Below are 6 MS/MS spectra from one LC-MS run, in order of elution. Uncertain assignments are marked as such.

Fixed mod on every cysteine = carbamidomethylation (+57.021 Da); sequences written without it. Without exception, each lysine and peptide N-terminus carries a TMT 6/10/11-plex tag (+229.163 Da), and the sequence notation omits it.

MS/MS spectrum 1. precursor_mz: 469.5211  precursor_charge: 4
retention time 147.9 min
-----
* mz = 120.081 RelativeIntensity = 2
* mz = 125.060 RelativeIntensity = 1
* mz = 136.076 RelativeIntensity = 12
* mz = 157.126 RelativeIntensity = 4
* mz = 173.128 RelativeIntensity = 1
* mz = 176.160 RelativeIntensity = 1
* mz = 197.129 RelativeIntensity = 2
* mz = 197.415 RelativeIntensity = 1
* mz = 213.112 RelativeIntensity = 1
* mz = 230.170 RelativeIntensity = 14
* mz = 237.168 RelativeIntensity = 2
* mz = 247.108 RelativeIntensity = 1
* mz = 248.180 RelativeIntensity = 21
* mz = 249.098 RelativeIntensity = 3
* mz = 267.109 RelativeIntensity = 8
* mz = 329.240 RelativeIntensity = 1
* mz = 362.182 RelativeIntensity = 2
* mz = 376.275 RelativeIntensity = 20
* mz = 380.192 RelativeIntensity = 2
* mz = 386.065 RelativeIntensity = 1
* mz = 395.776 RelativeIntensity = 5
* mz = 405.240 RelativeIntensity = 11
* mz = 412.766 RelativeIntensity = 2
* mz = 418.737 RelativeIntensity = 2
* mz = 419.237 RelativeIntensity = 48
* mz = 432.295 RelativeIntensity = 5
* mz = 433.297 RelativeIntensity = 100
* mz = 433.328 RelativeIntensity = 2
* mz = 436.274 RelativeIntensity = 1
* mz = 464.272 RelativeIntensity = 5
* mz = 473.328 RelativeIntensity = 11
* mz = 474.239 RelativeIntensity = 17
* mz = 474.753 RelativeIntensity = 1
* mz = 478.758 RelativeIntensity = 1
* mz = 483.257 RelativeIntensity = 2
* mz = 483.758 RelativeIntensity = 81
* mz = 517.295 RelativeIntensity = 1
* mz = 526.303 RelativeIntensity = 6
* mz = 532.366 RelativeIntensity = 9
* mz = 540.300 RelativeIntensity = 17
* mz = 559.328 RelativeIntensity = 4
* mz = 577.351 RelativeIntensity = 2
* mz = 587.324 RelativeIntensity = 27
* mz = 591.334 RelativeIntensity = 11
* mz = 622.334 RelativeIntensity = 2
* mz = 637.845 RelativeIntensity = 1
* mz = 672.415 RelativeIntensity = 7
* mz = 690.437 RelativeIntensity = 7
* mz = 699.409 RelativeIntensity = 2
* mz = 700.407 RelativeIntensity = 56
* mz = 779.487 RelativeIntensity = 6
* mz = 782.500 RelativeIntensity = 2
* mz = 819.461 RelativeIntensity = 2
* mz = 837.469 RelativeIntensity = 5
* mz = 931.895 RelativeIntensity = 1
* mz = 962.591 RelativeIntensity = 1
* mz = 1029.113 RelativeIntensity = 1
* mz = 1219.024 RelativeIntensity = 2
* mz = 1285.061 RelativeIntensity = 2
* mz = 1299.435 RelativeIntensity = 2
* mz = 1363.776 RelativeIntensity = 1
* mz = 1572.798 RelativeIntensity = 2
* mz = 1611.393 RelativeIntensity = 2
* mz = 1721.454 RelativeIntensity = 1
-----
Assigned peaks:
m/z 376.28: y1
m/z 433.30: y2
m/z 532.37: y3
m/z 474.24: b2
m/z 587.32: b3
m/z 700.41: b4
m/z 837.47: b5
m/z 419.24: b5++
m/z 483.76: b6++
m/z 540.30: b7++
m/z 819.46: b5-H2O
m/z 474.75: b6-H2O++
m/z 559.33: a3
m/z 672.42: a4
m/z 249.10: int(HE-H2O)
m/z 267.11: int(HE)
m/z 362.18: int(IHE-H2O)
m/z 380.19: int(IHE)
m/z 136.08: imm. Y
m/z 230.17: whole tag
Possible identities:
1. EDLIHEIYTVGK: 99%
Modifications: only the fixed ones | Calculated mass: 1874.0555 Da | Precursor error: -0.1 ppm | Cleavages seen: 9 of 11 | Protein's organism: Homo sapiens | Residues the ladder does not order: E1-D2, Y8-T9

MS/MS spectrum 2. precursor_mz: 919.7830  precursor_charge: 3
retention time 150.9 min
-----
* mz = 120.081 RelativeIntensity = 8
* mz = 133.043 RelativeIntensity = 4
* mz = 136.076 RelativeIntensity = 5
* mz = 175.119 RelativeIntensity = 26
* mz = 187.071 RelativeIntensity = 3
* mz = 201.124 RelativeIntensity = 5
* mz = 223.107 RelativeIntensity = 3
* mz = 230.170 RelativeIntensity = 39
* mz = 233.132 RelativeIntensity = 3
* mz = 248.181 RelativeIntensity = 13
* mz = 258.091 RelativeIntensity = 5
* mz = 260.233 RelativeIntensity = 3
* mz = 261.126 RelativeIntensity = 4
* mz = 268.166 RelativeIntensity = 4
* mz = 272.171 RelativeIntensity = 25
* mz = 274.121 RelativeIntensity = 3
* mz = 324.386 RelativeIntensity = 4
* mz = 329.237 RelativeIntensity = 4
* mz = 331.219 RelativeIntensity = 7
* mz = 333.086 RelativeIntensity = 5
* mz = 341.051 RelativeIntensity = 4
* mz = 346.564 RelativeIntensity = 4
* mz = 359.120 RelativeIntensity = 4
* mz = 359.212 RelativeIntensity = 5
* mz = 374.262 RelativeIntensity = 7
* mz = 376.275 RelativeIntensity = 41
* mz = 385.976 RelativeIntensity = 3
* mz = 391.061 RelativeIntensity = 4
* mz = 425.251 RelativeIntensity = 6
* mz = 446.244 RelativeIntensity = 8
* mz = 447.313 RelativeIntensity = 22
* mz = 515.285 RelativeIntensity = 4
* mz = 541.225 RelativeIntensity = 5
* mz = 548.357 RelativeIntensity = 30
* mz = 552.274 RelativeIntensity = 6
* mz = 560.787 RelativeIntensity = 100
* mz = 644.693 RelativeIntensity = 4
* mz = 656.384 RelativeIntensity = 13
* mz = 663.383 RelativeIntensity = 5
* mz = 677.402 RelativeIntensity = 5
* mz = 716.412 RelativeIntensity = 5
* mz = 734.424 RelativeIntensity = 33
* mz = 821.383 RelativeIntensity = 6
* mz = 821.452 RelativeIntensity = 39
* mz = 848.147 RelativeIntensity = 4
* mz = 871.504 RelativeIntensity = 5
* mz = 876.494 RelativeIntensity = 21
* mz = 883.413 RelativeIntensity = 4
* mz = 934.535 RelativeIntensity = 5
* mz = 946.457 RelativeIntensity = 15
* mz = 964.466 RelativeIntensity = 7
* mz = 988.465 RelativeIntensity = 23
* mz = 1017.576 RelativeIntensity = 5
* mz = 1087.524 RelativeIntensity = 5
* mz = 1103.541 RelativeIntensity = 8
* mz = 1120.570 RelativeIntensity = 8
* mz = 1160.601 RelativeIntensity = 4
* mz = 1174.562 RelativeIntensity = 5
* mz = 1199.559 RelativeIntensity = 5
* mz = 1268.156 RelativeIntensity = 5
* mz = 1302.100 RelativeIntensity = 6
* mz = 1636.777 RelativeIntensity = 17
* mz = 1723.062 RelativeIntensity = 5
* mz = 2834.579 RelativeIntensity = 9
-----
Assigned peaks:
m/z 175.12: y1
m/z 331.22: y2
m/z 1120.57: y9
m/z 560.79: y9++
m/z 1199.56: y21++
m/z 359.21: b1
m/z 446.24: b2
m/z 656.38: b4
m/z 988.47: b7
m/z 1087.52: b8
m/z 1174.56: b9
m/z 1636.78: b13
m/z 1103.54: y9-NH3
m/z 552.27: y9-NH3++
m/z 333.09: int(CGD)
m/z 120.08: imm. F
m/z 133.04: imm. C(cam)
m/z 230.17: whole tag
Possible identities:
1. ESPLCGDVSFVTDPCSLNAFRR as its M+1 isotope: 90%
Modifications: only the fixed ones | Calculated mass: 2755.3261 Da | Cleavages seen: 9 of 21 | Protein's organism: Homo sapiens | Residues the ladder does not order: P3-L4, C5-D7, F10-D13, P14-F20

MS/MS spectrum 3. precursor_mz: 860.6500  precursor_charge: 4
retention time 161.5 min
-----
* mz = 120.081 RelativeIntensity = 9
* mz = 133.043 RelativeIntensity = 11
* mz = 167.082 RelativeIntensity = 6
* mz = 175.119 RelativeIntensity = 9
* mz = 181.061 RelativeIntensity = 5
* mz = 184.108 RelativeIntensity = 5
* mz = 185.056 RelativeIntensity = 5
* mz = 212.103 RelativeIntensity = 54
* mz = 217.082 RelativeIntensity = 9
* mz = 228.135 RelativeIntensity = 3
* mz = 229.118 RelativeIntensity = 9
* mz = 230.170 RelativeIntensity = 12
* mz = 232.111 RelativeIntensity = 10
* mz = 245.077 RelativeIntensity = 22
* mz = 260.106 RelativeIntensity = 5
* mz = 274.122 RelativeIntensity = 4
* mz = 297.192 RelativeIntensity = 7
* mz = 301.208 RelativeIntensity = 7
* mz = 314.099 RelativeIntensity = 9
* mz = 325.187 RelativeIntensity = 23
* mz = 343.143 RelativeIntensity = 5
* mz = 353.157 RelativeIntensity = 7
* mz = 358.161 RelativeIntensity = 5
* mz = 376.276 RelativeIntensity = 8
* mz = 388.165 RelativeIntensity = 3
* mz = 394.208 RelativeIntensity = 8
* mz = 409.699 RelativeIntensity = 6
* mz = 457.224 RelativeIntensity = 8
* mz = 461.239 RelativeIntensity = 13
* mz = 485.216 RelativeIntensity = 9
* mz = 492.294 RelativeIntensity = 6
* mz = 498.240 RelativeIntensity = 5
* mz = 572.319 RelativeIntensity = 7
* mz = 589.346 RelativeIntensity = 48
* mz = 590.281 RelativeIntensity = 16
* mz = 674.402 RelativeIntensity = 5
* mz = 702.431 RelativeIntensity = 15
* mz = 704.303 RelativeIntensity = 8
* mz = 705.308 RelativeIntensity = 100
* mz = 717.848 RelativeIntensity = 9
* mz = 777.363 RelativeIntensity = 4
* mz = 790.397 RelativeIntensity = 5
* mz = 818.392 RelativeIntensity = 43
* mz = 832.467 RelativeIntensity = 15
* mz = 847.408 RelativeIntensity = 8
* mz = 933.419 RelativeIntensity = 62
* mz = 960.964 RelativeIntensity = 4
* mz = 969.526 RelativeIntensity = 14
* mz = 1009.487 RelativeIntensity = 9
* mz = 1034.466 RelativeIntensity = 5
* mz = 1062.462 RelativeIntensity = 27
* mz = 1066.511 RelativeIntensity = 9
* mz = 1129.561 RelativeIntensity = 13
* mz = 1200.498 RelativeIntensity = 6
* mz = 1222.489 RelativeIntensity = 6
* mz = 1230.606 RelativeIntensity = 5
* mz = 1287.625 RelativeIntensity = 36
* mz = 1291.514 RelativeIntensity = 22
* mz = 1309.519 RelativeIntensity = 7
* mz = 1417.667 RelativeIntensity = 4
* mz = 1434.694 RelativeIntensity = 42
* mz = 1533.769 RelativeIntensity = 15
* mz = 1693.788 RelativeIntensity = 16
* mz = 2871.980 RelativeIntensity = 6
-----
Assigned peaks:
m/z 175.12: y1
m/z 492.29: y4
m/z 589.35: y5
m/z 702.43: y6
m/z 969.53: y8
m/z 1129.56: y9
m/z 1230.61: y10
m/z 1287.63: y11
m/z 1434.69: y12
m/z 717.85: y12++
m/z 1533.77: y13
m/z 1693.79: y14
m/z 847.41: y14++
m/z 960.96: y16++
m/z 1009.49: y17++
m/z 301.21: b1
m/z 461.24: b2
m/z 590.28: b3
m/z 705.31: b4
m/z 818.39: b5
m/z 933.42: b6
m/z 1062.46: b7
m/z 1222.49: b8
m/z 1309.52: b9
m/z 572.32: y5-NH3
m/z 1417.67: y12-NH3
m/z 1291.51: b9-H2O
m/z 790.40: a5
m/z 1034.47: a7
m/z 184.11: int(PN-CO)
m/z 212.10: int(PN)
m/z 217.08: int(ED-CO)
m/z 228.14: int(NI)
m/z 229.12: int(DI)
m/z 232.11: int(CV-CO)
m/z 245.08: int(ED)
m/z 260.11: int(CV)
m/z 274.12: int(IC)
m/z 325.19: int(LPN)
m/z 358.16: int(EDI)
m/z 388.17: int(NIC)
m/z 485.22: int(PNIC)
m/z 120.08: imm. F
m/z 133.04: imm. C(cam)
m/z 230.17: whole tag
Possible identities:
1. ACEDIDECSLPNICVFGTCH(ox)NLPGLFR: 25%

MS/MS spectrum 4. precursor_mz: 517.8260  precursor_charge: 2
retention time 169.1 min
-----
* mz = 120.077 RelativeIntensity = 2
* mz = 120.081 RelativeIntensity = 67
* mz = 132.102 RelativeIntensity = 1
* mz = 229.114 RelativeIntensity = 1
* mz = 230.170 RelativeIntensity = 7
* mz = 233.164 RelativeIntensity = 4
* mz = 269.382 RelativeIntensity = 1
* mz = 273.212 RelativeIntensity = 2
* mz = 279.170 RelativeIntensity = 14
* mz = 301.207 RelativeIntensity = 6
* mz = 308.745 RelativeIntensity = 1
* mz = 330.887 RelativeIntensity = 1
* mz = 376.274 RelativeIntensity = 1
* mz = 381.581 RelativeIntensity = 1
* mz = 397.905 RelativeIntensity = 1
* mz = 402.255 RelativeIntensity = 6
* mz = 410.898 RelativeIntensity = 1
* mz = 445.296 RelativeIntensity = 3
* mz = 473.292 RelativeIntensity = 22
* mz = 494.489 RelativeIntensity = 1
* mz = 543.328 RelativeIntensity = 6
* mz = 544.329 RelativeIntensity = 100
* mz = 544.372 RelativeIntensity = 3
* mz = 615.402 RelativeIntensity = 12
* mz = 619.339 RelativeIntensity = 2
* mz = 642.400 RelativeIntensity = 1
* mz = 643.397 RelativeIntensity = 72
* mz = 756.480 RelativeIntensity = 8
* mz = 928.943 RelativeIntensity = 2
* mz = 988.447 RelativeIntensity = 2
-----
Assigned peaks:
m/z 132.10: y1
m/z 279.17: y2
m/z 301.21: b1
m/z 402.26: b2
m/z 473.29: b3
m/z 544.33: b4
m/z 643.40: b5
m/z 756.48: b6
m/z 273.21: a1
m/z 445.30: a3
m/z 615.40: a5
m/z 120.08: imm. F
m/z 230.17: whole tag
Possible identities:
1. ATAAVIFL: 99%
Modifications: only the fixed ones | Calculated mass: 1033.6375 Da | Precursor error: -0.0 ppm | Cleavages seen: 7 of 7 | Protein's organism: Homo sapiens | Residues the ladder does not order: none

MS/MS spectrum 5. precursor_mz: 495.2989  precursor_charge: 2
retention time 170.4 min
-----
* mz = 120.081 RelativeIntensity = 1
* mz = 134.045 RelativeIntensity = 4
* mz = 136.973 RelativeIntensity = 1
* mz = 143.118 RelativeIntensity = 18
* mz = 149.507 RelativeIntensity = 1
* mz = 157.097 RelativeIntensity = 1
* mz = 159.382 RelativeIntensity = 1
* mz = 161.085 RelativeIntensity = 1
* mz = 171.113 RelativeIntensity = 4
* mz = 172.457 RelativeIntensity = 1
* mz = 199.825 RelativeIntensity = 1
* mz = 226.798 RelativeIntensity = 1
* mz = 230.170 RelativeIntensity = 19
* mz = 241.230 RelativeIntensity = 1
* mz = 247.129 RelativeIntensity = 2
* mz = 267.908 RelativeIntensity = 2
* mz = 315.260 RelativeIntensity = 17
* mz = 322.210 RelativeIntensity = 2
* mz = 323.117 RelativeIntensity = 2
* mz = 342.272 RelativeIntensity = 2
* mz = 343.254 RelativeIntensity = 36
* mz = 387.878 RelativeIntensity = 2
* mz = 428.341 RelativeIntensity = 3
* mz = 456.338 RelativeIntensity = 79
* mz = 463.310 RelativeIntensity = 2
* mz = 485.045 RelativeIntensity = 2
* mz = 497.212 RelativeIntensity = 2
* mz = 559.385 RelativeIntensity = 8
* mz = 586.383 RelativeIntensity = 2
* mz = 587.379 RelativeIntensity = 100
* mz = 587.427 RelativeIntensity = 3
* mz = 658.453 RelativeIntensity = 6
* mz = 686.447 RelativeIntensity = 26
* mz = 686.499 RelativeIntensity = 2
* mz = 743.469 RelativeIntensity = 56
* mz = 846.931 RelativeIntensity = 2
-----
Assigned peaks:
m/z 134.05: y1
m/z 247.13: y2
m/z 343.25: b1
m/z 456.34: b2
m/z 587.38: b3
m/z 686.45: b4
m/z 743.47: b5
m/z 315.26: a1
m/z 428.34: a2
m/z 559.39: a3
m/z 658.45: a4
m/z 143.12: int(GL-CO)
m/z 157.10: int(VG)
m/z 171.11: int(GL)
m/z 230.17: whole tag
Possible identities:
1. ILMVGLD: 95%
Modifications: only the fixed ones | Calculated mass: 988.5830 Da | Precursor error: +0.3 ppm | Cleavages seen: 6 of 6 | Residues the ladder does not order: none

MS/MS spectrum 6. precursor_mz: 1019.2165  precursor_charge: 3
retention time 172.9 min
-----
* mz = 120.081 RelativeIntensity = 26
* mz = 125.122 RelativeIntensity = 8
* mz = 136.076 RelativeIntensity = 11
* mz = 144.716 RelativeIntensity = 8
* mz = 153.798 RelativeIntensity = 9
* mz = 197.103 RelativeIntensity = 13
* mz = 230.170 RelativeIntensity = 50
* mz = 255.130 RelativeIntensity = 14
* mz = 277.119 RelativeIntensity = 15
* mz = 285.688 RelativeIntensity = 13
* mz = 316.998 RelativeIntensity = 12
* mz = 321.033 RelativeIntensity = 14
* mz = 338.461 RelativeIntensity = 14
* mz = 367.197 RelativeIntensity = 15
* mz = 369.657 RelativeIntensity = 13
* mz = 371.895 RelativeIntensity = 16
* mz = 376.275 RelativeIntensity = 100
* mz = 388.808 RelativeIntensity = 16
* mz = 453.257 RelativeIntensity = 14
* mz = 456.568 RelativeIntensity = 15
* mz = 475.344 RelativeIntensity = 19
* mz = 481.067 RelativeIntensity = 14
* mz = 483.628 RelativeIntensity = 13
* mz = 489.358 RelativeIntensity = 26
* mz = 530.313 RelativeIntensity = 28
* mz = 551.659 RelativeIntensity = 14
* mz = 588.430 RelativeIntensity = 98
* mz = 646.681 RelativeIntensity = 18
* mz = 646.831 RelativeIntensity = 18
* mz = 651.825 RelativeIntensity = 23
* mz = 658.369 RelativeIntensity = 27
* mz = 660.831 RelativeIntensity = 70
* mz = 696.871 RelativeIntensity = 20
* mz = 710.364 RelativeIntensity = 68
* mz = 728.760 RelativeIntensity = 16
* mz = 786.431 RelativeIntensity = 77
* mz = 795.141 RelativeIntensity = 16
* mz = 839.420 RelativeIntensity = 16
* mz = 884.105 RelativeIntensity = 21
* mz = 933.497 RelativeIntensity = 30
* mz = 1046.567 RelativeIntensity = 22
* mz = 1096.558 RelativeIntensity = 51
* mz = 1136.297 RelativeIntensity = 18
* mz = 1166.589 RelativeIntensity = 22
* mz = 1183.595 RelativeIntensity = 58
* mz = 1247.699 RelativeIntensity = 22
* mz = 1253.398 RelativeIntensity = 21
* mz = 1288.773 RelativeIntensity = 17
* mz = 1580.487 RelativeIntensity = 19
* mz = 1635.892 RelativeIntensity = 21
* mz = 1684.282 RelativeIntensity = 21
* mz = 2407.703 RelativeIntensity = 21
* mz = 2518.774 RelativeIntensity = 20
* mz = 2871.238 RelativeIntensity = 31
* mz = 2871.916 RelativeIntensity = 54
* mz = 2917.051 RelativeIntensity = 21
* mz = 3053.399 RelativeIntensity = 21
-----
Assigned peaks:
m/z 376.28: y1
m/z 475.34: y2
m/z 588.43: y3
m/z 1247.70: y9
m/z 530.31: b3
m/z 658.37: b4
m/z 786.43: b5
m/z 933.50: b6
m/z 1096.56: b7
m/z 1183.60: b8
m/z 660.83: b9++
m/z 710.36: b10++
m/z 651.83: b9-H2O++
m/z 839.42: b12-NH3++
m/z 120.08: imm. F
m/z 136.08: imm. Y
m/z 230.17: whole tag
Possible identities:
1. NSVQQFYSHVFQISTDLQDLVK as its M+1 isotope: 99%
Modifications: only the fixed ones | Calculated mass: 3053.6228 Da | Cleavages seen: 12 of 21 | Protein's organism: Homo sapiens | Residues the ladder does not order: N1-V3, F11-I13, S14-D19

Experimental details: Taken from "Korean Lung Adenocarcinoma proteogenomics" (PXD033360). Taxonomy: Homo sapiens. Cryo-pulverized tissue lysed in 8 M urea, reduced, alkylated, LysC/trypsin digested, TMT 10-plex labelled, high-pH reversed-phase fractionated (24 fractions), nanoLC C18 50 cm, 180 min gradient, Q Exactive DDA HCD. The digestion used trypsin. MS instrument: Q Exactive | fragmentation: HCD.